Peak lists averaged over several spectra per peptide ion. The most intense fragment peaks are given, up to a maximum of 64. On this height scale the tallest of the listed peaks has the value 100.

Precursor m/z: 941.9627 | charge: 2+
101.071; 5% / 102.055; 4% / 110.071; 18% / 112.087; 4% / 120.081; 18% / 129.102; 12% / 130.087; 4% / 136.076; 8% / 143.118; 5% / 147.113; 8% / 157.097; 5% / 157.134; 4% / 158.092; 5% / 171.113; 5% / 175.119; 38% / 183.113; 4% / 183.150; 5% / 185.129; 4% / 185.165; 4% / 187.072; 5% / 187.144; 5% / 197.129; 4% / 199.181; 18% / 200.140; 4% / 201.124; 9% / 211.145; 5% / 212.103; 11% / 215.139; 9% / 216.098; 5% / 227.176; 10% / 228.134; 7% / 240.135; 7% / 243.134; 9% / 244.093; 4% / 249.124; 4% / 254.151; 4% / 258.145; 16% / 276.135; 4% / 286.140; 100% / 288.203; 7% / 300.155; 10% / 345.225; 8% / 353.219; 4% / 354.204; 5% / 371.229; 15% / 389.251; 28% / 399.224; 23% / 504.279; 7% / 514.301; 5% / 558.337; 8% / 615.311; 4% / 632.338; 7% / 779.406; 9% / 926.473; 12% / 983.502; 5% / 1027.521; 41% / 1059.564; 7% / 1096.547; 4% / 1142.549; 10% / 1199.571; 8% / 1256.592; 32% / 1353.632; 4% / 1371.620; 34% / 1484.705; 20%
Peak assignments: 175.119 is y1+ +R, 288.203 is y2+ +I, 389.251 is y3+ +T, 504.279 is y4+ +D, 632.338 is y5+ +Q, 779.406 is y6+ +F, 926.473 is y7+ +F, 1027.521 is y8+ +T, 1142.549 is y9+ +N[Deamidated], 1199.571 is y10+ +G, 1256.592 is y11+ +G, 1371.620 is y12+ +D, 1484.705 is y13+ +I, 286.140 is b3+ +GDI, 399.224 is b4+ +I, 158.092 is y1-NH3+, 615.311 is y5-NH3+, 258.145 is a3+, 371.229 is a4+, 187.144 is TI-CO internal, 197.129 is TI-H2O internal, 199.181 is II-CO internal, 215.139 is TI internal, 216.098 is QD-CO internal, 227.176 is II internal, 244.093 is QD internal, 249.124 is TF internal, 276.135 is FQ internal, 101.071 is immonium Q, 112.087 is immonium R-NH3, 120.081 is immonium F
Assignment: GDIIIDGGN[Deamidated]TFFQDTIR
Confidence: 99%
Modified residues: deamidation on N9
Formula: C83H127N21O29
Calculated mass: 1881.9109 Da
Intensity explained: 71%
Cleavages seen: 14 of 16
Source protein: 6-phosphogluconate dehydrogenase, decarboxylating (gnd, P00350)
Organism: Escherichia coli

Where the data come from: Species of origin: Escherichia coli. Dissociation method: HCD.